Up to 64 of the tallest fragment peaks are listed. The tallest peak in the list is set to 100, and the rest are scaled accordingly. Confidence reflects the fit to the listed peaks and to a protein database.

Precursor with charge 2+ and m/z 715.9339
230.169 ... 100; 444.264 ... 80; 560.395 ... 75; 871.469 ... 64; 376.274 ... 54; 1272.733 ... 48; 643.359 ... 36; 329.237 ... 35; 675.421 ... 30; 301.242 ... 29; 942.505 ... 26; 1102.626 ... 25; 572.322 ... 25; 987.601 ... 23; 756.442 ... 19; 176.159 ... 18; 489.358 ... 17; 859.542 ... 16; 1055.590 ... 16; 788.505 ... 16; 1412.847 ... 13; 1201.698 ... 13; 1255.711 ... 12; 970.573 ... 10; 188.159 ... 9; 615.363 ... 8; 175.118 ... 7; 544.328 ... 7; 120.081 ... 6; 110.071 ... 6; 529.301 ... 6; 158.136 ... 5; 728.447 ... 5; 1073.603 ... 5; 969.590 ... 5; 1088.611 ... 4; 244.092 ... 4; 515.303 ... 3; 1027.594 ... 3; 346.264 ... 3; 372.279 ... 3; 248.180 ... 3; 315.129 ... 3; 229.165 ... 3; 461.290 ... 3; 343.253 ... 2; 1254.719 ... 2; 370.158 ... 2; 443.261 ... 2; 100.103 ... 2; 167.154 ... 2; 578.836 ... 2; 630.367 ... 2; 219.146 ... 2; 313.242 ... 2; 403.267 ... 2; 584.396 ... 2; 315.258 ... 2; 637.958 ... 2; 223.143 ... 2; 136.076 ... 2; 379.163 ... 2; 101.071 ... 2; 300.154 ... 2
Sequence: [TMT6plex]-VN[Deamidated]QAIDALK[TMT6plex]
Reliability: 0.99
PTMs: a TMT 6/10/11-plex tag on the N-terminus, deamidation on N2 and a TMT 6/10/11-plex tag on K9
Calculated monoisotopic mass: 1429.8546 Da
Explained intensity: 78%
Marked peaks:
230.169 ... 100 tag ion; 444.264 ... 80 b(2); 560.395 ... 75 y(3); 871.469 ... 64 b(6); 376.274 ... 54 y(1); 1272.733 ... 48 ?; 643.359 ... 36 b(4); 329.237 ... 35 b(1); 675.421 ... 30 y(4); 301.242 ... 29 a(1); 942.505 ... 26 b(7); 1102.626 ... 25 y(8); 572.322 ... 25 b(3); 987.601 ... 23 y(7); 756.442 ... 19 b(5); 176.159 ... 18 ?; 489.358 ... 17 y(2); 859.542 ... 16 y(6); 1055.590 ... 16 b(8); 788.505 ... 16 y(5); 1412.847 ... 13 ?; 1201.698 ... 13 ?; 1255.711 ... 12 ?; 970.573 ... 10 y(7)-NH3; 188.159 ... 9 ?; 615.363 ... 8 a(4); 175.118 ... 7 ?; 544.328 ... 7 a(3); 120.081 ... 6 ?; 110.071 ... 6 ?; 529.301 ... 6 ?; 158.136 ... 5 ?; 728.447 ... 5 a(5); 1073.603 ... 5 ?; 969.590 ... 5 y(7)-H2O; 1088.611 ... 4 ?; 244.092 ... 4 int(N[Deamidated]Q); 515.303 ... 3 ?; 1027.594 ... 3 a(8); 346.264 ... 3 ?; 372.279 ... 3 ?; 248.180 ... 3 ?; 315.129 ... 3 int(N[Deamidated]QA); 229.165 ... 3 ?; 461.290 ... 3 ?; 343.253 ... 2 ?; 1254.719 ... 2 ?; 370.158 ... 2 ?; 443.261 ... 2 ?; 100.103 ... 2 ?; 167.154 ... 2 ?; 578.836 ... 2 ?; 630.367 ... 2 ?; 219.146 ... 2 ?; 313.242 ... 2 ?; 403.267 ... 2 ?; 584.396 ... 2 ?; 315.258 ... 2 ?; 637.958 ... 2 ?; 223.143 ... 2 ?; 136.076 ... 2 ?; 379.163 ... 2 ?; 101.071 ... 2 imm. Q; 300.154 ... 2 int(AID)

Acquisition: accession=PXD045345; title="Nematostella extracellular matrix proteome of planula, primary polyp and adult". Biological source: Nematostella vectensis. Experimental condition: material: decellularized mesoglea (extracellular matrix). Proteolytic enzyme: trypsin. The instrument was Q Exactive.